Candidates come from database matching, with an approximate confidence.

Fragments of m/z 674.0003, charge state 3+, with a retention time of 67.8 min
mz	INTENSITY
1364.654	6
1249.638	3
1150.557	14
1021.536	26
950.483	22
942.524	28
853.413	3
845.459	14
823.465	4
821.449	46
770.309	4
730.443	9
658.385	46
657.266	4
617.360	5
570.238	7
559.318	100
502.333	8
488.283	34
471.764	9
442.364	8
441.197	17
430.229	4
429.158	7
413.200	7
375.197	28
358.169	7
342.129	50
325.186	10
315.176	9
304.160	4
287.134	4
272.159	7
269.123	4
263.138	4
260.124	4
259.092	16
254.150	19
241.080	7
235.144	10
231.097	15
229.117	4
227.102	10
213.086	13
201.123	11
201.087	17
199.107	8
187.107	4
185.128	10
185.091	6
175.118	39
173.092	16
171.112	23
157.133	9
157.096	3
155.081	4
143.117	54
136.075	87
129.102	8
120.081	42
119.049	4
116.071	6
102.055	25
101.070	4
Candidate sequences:
1. GITASPEDVEAEYVAIAER	99%
Mods: none
Molecular formula: C87H138N22O33
Calculated mass: 2018.9797 Da
Precursor error: -0.3 ppm
Matched intensity: 76%
Peak annotations: y1 175.12, y2 304.16, y3 375.20, y4 488.28, y5 559.32, y6 658.39, y7 821.45, y8 950.48, y9 1021.54, y11 1249.64, y12 1364.65, b2 171.11, b3 272.16, b5 430.23, y2-NH3 287.13, y3-NH3 358.17, b3-H2O 254.15, b4-H2O 325.19, a2 143.12, internal TA-H2O 155.08, internal SP-CO 157.10, internal AI-CO 157.13, internal TA 173.09, internal SP 185.09, internal AI 185.13, internal PE-CO 199.11, internal EA 201.09, internal VE-CO 201.12, internal PE 227.10, internal VE 229.12, internal YV-CO 235.14, internal TAS 260.12, internal YV 263.14, internal PED 342.13, internal SPED 429.16, internal PEDV 441.20, internal PEDVE 570.24, imm. E 102.06, imm. Y 136.08
Likely also present: EEFPDLDLTIR (2+), giving b2 259.09, y4 502.33, y5 617.36, y6 730.44, y8 942.52

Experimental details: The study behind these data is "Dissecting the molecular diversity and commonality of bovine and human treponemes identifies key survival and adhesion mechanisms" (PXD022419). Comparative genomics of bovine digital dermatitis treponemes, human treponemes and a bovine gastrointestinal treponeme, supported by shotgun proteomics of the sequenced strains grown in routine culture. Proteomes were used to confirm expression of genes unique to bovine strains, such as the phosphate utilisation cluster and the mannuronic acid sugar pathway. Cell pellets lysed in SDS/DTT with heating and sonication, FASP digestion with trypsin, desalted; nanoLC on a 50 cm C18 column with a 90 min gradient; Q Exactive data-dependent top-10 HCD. Experimental condition: material: cell pellet. Proteolysis was carried out with trypsin. The experiment used Q Exactive as its mass spectrometer.